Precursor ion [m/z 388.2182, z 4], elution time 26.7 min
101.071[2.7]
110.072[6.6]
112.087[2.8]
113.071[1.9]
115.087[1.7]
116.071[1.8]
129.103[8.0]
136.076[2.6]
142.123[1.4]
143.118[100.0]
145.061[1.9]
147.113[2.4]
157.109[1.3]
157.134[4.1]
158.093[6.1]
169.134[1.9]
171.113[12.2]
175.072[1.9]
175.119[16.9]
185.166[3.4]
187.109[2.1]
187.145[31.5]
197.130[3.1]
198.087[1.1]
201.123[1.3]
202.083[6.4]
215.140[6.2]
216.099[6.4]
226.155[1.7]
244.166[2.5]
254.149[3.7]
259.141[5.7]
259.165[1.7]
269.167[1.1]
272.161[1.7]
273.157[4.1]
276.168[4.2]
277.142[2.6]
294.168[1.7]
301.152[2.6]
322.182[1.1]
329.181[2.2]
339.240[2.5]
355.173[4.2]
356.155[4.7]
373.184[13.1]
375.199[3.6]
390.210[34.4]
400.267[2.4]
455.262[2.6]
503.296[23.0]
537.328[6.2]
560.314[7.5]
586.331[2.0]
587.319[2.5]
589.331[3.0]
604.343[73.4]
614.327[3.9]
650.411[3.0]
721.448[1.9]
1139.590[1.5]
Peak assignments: imm H at 110.072; imm R-NH3 at 112.087; y1-H2O at 129.103; y1 at 147.113; a2 at 185.166; y2-H2O at 226.155; y2 at 244.166; y4(2+) at 269.167; y3 at 400.267; y4 at 537.328; y5 at 650.411; y6 at 721.448
Peptide matches:
#1 VLSGGVDSNALHRPK [90%]
PTMs: none
Formula: C66H112N22O21
Monoisotopic mass: 1548.8372 Da
Cleavages seen: 6 of 14
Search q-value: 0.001
Observed mass: 1548.844 Da
Order not shown by the fragments: V1-N9
Likely also present: GITINTR (2+), giving b2 at 171.113; y1 at 175.119; b3 at 272.161; y2 at 276.168; y3 at 390.210; y4 at 503.296; y5 at 604.343

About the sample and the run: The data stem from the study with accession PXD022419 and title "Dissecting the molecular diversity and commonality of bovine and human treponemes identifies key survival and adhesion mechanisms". Sample conditions: material: cell pellet. Proteolysis: trypsin. Which instrument? Q Exactive.